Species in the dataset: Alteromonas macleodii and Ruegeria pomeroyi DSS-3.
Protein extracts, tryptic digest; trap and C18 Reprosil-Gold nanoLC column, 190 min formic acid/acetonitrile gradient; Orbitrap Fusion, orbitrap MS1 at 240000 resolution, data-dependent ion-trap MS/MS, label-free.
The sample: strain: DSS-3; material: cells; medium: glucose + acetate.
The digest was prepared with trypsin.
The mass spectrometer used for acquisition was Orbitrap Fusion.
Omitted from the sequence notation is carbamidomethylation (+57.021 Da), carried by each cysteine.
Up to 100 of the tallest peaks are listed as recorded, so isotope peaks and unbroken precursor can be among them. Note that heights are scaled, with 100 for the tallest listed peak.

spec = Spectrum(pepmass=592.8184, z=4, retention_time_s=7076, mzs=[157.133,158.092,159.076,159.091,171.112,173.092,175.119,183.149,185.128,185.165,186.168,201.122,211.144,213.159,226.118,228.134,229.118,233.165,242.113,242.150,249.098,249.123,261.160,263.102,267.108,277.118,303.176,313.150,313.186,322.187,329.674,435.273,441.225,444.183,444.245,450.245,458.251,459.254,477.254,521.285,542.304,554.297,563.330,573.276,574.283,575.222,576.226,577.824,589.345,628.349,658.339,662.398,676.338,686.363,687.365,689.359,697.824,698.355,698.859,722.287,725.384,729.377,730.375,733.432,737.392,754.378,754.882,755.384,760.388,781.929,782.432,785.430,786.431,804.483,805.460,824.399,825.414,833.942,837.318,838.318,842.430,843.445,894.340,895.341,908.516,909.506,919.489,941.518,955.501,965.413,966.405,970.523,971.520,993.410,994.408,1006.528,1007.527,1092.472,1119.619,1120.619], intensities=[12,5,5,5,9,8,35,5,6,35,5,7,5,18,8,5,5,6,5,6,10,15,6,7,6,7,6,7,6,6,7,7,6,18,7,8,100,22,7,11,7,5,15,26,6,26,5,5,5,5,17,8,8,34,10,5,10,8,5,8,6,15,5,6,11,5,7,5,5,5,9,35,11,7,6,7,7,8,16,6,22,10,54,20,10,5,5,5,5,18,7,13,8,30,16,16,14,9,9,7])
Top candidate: FLVHGGSSGIGTTAIQLAHAFGAR 99%
Modifications: none
Elemental formula: C106H166N32O30
Monoisotopic mass: 2367.2448 Da
Matched intensity: 19%
Bond coverage: 13 of 23
Protein match: Alcohol dehydrogenase, zinc-containing (SPO0231, Q5LX27)
Location: 147-170
Organism: Ruegeria pomeroyi
Measured neutral mass: 2367.244 Da
Order not fixed by the main ion series: F1-L2, V3-S7, S8-I10, G11-T12, Q16-L17, G22-A23
Annotation: y1 at 175.119, y3 at 303.176, y4 at 450.245, y5 at 521.285, y6 at 658.339, y6^2 at 329.674, y7 at 729.377, y9 at 970.523, y10^2 at 542.304, y11^2 at 577.824, y12^2 at 628.349, b2 at 261.160, b7 at 698.355, b10 at 955.501, b21^3 at 689.359, y1-NH3 at 158.092, y9-NH3^2 at 477.254, b9-H2O at 824.399, b16-H2O^2 at 754.882, a2 at 233.165, int GIG at 228.134, int AIQ at 313.186, int LAH at 322.187, y7 iso1 at 730.375, b16-H2O^2 iso1 at 755.384, y9 iso1 at 971.520
Likely interfering peptide: RGDDMFDGVVLDPWR, charge 3, m/z 593.28; its peaks: b4 at 444.183, y3 at 458.251, y4 at 573.276, b5 at 575.222, y5 at 686.363, b6 at 722.287, y6 at 785.430, b7 at 837.318, b8 at 894.340, y8 at 941.518, b9 at 993.410, b10 at 1092.472